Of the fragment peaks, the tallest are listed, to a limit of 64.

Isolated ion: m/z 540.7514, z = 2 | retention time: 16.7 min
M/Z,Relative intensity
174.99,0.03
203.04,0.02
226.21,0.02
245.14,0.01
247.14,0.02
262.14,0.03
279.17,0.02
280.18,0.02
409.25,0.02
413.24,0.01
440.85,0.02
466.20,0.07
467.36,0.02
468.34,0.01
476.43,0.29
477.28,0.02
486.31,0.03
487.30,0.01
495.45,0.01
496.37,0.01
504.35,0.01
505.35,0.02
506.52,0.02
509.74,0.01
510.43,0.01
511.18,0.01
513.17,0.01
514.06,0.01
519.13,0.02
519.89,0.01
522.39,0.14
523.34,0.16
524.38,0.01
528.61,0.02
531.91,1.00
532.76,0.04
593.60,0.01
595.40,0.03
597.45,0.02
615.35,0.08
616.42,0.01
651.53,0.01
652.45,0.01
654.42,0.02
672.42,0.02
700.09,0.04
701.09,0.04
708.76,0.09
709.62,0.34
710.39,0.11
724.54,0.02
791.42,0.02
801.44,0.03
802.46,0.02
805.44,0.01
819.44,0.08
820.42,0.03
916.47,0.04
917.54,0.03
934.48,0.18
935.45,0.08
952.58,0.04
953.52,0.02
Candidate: EAREEGFDK
Confidence in the match: 99%
PTMs: none | Chemical formula: C45H69N13O18 | Precursor error: -0.1 ppm | Backbone bonds with an ion: 5 of 8 | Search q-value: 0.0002 | Residues the ladder does not order: A2-E4, G6-F7
Peak identities: y2 262.14 | y4 466.20 | y5 595.40 | y8^2 476.43 | b4 486.31 | b5 615.35 | b7 819.44 | b8 934.48 | b6-H2O 654.42 | b7-H2O 801.44 | b8-H2O 916.47 | precursor-H2O^2 531.91 | y4 13C 467.36 | b5 13C 616.42 | b7 13C 820.42 | b8 13C 935.45

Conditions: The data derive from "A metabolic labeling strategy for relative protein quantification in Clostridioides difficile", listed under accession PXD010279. The sample derives from Clostridioides difficile 630. The sample: strain: 630Δerm; material: cells; extract: cytosolic protein fraction; medium: brain heart infusion (BHI) complex medium; time: late exponential phase; internal standard: 15N-labelled cells grown on 15N-CDCM. Peptides were generated by digestion with trypsin. The peptide ions were fragmented by CID; the mass spectrometer was LTQ Orbitrap Velos. Fragment m/z values are accurate only to about 0.5.